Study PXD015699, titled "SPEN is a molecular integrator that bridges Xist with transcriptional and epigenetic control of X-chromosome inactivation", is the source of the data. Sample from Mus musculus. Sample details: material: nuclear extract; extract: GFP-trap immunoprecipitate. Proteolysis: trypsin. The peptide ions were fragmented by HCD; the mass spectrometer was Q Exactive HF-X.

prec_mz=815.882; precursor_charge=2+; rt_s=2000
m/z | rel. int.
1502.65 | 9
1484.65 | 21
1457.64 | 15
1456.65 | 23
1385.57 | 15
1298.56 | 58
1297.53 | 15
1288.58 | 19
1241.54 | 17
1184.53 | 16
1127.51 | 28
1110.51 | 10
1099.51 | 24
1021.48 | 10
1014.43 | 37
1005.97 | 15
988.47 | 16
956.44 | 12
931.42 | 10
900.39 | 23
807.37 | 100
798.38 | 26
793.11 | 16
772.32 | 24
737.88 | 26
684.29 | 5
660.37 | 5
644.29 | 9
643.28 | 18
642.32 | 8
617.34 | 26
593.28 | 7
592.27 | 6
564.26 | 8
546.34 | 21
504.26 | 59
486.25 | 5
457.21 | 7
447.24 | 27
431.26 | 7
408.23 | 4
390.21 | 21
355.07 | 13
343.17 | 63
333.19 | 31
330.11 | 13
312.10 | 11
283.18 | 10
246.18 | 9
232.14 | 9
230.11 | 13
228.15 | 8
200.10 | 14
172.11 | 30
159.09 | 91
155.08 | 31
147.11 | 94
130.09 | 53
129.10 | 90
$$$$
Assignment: RADNGEEGANLGGGWK
Match probability: 99%
Elemental formula: C67H103N23O25
Theoretical neutral mass: 1629.7495 Da
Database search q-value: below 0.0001
Taxon: Mus musculus
Neutral mass: 1629.749 Da
Order taken from the database: R1-A2, G5-E6, G8-A9
Ions assigned:
- y1-H2O, 129.10
- y1-NH3, 130.09
- y1, 147.11
- imm W, 159.09
- b2, 228.15
- y2, 333.19
- b3, 343.17
- y3, 390.21
- y4, 447.24
- b4, 457.21
- y5, 504.26
- b11++, 564.26
- y6, 617.34
- b6, 643.28
- b7, 772.32
- prec-NH3++, 807.37
- b9, 900.39
- y10, 988.47
- b10, 1014.43
- y11-H2O, 1099.51
- b11, 1127.51
- b12, 1184.53
- b13, 1241.54
- y13, 1288.58
- b14, 1298.56
- y15-H2O, 1456.65
- y15-NH3, 1457.64
- b15, 1484.65